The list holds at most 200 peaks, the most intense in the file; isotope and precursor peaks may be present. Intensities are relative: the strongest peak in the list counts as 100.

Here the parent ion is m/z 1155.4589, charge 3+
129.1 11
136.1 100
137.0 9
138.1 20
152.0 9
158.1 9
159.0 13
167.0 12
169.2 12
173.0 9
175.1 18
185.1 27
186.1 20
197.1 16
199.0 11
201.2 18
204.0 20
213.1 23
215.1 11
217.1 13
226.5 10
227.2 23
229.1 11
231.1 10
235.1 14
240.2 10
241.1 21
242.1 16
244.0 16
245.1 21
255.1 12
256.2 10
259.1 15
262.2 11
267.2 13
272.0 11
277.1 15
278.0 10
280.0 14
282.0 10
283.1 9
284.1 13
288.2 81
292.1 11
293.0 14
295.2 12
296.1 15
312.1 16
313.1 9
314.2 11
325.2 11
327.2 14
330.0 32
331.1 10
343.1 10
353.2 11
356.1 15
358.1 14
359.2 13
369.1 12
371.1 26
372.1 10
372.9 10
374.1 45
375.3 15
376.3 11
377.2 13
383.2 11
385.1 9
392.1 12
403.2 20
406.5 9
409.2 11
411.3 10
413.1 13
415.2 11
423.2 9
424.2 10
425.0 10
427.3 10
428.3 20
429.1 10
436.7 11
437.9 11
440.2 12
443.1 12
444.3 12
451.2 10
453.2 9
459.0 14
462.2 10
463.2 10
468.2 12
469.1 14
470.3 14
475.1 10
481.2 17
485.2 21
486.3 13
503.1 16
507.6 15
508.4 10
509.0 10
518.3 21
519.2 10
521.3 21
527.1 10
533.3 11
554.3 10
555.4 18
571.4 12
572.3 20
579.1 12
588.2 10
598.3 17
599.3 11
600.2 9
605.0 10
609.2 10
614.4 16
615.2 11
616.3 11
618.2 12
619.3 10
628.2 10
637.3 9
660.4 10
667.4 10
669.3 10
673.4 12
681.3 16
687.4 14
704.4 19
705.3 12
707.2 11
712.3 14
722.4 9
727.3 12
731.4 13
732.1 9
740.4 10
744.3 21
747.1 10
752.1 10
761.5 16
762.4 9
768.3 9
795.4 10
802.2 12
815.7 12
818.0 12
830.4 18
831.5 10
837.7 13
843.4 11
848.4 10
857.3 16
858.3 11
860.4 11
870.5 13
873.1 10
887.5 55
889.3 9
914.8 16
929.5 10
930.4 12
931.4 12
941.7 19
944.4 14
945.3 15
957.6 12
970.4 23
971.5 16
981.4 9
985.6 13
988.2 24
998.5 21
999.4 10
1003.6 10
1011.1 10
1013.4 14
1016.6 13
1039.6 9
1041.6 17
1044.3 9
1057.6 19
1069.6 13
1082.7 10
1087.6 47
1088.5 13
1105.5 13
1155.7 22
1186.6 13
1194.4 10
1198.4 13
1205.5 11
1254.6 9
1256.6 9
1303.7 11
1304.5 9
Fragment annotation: [(175.1, "y1"), (288.2, "y2"), (371.1, "b3"), (403.2, "y3"), (468.2, "b4-H2O"), (518.3, "y4"), (519.2, "y4 M+1"), (744.3, "b6"), (887.5, "y9-H3PO4 or y16^2"), (1087.6, "b9 or y11-H3PO4"), (1186.6, "b10")]
Best candidate: QLEDEEEDVVIEDFEEDSEAEGS[+79.9663]GGEDDIR, 0.75 / QLEDEEEDVVIEDFEEDS[+79.9663]EAEGSGGEDDIR, 0.25
The peaks do not settle the modification site.
From protein: Telomerase-binding protein EST1A (Smg6, P61406)
Position in protein: 1173-1202

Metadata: The sample was taken from Mus musculus. Instrument of acquisition: Orbitrap Fusion Lumos. Fragment masses are of low resolution, good to about 0.5 m/z.